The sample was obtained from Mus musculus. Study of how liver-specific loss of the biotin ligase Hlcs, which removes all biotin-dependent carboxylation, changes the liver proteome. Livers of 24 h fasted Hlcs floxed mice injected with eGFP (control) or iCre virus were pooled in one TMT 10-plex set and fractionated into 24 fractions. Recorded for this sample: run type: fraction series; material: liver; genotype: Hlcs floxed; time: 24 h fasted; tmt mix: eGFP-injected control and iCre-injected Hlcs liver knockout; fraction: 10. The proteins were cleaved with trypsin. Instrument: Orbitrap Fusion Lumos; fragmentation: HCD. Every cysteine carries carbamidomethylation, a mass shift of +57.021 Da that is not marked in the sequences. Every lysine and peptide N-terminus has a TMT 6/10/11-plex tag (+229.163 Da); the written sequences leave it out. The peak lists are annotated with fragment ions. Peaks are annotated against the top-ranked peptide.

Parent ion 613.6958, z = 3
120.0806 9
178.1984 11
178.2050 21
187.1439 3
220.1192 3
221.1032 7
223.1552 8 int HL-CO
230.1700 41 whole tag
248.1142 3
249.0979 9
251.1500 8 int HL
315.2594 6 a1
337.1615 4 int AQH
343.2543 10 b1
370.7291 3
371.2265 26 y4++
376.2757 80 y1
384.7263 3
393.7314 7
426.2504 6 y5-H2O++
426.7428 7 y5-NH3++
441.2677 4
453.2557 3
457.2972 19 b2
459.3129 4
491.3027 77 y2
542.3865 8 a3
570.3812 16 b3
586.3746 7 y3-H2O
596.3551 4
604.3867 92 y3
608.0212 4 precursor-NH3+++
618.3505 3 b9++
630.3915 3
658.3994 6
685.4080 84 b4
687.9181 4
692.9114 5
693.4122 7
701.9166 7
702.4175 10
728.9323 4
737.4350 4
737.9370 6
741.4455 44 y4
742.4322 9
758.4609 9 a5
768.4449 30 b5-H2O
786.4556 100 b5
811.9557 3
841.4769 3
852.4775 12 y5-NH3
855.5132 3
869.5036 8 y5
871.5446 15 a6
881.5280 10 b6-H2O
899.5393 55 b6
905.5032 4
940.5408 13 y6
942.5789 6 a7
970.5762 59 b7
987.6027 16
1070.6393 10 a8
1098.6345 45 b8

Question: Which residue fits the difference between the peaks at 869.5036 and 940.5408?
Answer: The gap is 71.0372, which matches alanine (A), residue mass 71.0371.

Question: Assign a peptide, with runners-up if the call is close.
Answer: LNLDTLAQHLDK [very high]